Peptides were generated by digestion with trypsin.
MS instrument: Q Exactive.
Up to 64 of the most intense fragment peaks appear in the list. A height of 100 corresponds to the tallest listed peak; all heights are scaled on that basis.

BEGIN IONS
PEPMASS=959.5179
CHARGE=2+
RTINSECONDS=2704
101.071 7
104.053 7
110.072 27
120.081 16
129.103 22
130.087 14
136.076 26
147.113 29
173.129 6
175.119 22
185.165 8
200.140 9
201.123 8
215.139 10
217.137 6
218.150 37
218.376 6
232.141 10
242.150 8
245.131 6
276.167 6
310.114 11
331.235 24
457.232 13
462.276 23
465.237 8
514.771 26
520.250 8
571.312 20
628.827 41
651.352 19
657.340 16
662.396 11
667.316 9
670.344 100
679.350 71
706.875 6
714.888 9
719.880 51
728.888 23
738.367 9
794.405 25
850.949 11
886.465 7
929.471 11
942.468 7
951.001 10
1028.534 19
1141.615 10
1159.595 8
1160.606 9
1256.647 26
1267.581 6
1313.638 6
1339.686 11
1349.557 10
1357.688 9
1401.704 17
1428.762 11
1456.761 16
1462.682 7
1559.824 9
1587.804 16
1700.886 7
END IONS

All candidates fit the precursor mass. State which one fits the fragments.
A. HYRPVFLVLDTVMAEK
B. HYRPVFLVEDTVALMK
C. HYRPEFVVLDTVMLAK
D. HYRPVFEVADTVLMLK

C

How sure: 99%
Identified fragments: 670.34 b11-H2O++, 679.35 b11++, 719.88 b12-H2O++, 628.83 b10++, 218.15 y2+, 147.11 y1+, 110.07 imm. H, 1256.65 b10+, 514.77 b8++, 136.08 imm. Y, 794.41 b13++, 331.24 y3+, 462.28 y4+, 728.89 b12++, 129.10 y1-H2O+, 571.31 b9++, 1028.53 b8+, 120.08 imm. F, 1587.80 b13+, 1456.76 b12+, 130.09 y1-NH3+, 457.23 b3+, 929.47 b7+, 1428.76 a12+, 850.95 b14++, 662.40 y6+, 1339.69 b11-H2O+, 951.00 precursor-NH3++, 1141.62 b9+, 200.14 y2-H2O+, 1357.69 b11+, 201.12 y2-NH3+, 1700.89 b14+, 886.47 b15++, 104.05 imm. M, 245.13 internal ML, 217.14 internal ML-CO